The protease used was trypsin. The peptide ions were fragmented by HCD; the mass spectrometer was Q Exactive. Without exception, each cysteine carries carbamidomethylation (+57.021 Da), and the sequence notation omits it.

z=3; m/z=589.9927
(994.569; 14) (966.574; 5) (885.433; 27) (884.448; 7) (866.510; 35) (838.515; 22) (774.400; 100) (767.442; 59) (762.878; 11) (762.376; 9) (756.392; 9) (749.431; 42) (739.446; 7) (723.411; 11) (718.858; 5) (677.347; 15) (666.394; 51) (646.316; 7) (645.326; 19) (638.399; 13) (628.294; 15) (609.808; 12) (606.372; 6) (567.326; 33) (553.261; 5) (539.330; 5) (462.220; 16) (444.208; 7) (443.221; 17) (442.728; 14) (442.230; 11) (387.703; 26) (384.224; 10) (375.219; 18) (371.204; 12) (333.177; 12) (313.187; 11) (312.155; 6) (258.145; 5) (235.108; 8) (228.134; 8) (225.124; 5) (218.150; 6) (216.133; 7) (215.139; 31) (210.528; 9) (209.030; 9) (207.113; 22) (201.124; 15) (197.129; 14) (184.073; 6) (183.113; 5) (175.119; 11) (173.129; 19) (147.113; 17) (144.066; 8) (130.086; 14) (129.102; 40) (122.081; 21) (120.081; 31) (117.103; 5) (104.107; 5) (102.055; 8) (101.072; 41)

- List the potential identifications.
  (ac)-TARPVVTVQPSKEGEK, probability 99%

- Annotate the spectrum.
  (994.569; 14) [b(9)] (966.574; 5) [a(9)] (885.433; 27) [y(8)-NH3] (884.448; 7) [y(8)-H2O] (866.510; 35) [b(8)] (838.515; 22) [a(8)] (774.400; 100) [y(7)] (767.442; 59) [b(7)] (762.878; 11) [unassigned] (762.376; 9) [unassigned] (756.392; 9) [y(7)-H2O] (749.431; 42) [b(7)-H2O] (739.446; 7) [a(7)] (723.411; 11) [unassigned] (718.858; 5) [unassigned] (677.347; 15) [y(6)] (666.394; 51) [b(6)] (646.316; 7) [unassigned] (645.326; 19) [unassigned] (638.399; 13) [a(6)] (628.294; 15) [int PSKEGE] (609.808; 12) [unassigned] (606.372; 6) [unassigned] (567.326; 33) [b(5)] (553.261; 5) [unassigned] (539.330; 5) [a(5)] (462.220; 16) [y(4)] (444.208; 7) [y(4)-H2O] (443.221; 17) [y(8)-NH3^2] (442.728; 14) [y(8)-H2O^2] (442.230; 11) [int PSKE] (387.703; 26) [y(7)^2] (384.224; 10) [b(7)^2] (375.219; 18) [b(7)-H2O^2] (371.204; 12) [b(3)] (333.177; 12) [y(3)] (313.187; 11) [int PSK] (312.155; 6) [unassigned] (258.145; 5) [y(2)-H2O] (235.108; 8) [unassigned] (228.134; 8) [int VQ] (225.124; 5) [unassigned] (218.150; 6) [unassigned] (216.133; 7) [int SK] (215.139; 31) [unassigned] (210.528; 9) [unassigned] (209.030; 9) [unassigned] (207.113; 22) [unassigned] (201.124; 15) [int VT] (197.129; 14) [int PV] (184.073; 6) [unassigned] (183.113; 5) [int VT-H2O] (175.119; 11) [unassigned] (173.129; 19) [int VT-CO] (147.113; 17) [y(1)] (144.066; 8) [b(1)] (130.086; 14) [y(1)-NH3] (129.102; 40) [y(1)-H2O] (122.081; 21) [unassigned] (120.081; 31) [unassigned] (117.103; 5) [unassigned] (104.107; 5) [unassigned] (102.055; 8) [immonium E] (101.072; 41) [immonium Q]

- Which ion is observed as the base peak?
  The ion y(7) accounts for m/z 774.400: the last 7 residues (PSKEGEK), charge 1+.

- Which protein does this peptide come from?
  Large ribosomal subunit protein uL4 C-terminal domain-containing protein (BOX15_Mlig026115g3, A0A267FS98), residues 7 to 22; number of other genes with the same peptide: 3.